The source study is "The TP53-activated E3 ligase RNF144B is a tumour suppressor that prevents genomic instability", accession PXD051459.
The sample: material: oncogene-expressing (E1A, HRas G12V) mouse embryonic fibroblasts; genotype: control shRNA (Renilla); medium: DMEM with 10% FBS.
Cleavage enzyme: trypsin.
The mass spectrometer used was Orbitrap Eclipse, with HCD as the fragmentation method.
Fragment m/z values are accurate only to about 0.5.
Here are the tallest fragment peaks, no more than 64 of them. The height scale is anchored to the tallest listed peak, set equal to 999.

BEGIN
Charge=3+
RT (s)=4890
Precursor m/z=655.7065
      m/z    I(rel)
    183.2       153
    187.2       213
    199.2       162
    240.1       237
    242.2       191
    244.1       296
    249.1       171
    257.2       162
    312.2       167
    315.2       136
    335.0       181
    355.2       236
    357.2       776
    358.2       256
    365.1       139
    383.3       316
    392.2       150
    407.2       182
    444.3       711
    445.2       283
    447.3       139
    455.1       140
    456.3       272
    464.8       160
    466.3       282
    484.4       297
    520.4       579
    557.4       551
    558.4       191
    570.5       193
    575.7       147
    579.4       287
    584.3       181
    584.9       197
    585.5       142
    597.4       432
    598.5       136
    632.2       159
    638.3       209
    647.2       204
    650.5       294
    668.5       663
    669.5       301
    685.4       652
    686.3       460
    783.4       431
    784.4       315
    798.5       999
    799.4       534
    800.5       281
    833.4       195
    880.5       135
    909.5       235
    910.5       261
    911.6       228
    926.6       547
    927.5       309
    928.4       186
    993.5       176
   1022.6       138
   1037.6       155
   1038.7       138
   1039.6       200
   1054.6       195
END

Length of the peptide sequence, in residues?
The peptide is 18 residues long.

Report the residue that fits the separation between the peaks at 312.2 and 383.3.
The gap comes to 71.1. The residue that fits is alanine (A), residue mass 71.0.

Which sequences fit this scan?
1) TPLATIADQQQLQLSPLK [0.99]

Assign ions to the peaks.
m/z 357.2: y3
m/z 444.3: y4
m/z 557.4: y5
m/z 685.4: y6
m/z 798.5: y7
m/z 926.6: y8
m/z 1054.6: y9
m/z 199.2: b2
m/z 312.2: b3
m/z 383.3: b4
m/z 484.4: b5
m/z 597.4: b6
m/z 668.5: b7
m/z 783.4: b8
m/z 1039.6: b10
m/z 520.4: b10++
m/z 584.3: b11++
m/z 910.5: b17++
m/z 242.2: y2-H2O
m/z 909.5: y8-NH3
m/z 1037.6: y9-NH3
m/z 466.3: b5-H2O
m/z 579.4: b6-H2O
m/z 447.3: b9-H2O++
m/z 456.3: b9++ or a5
m/z 358.2: y3 isotope
m/z 445.2: y4 isotope
m/z 558.4: y5 isotope
m/z 598.5: b6 isotope
m/z 669.5: b7 isotope
m/z 799.4: y7 isotope
m/z 927.5: y8 isotope

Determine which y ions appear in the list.
y3, y4, y5, y6, y7, y8 and y9.

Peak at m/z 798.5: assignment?
Ion: y7. m/z: 798.5. Corresponds to the last 7 residues (LQLSPLK), charge 1+.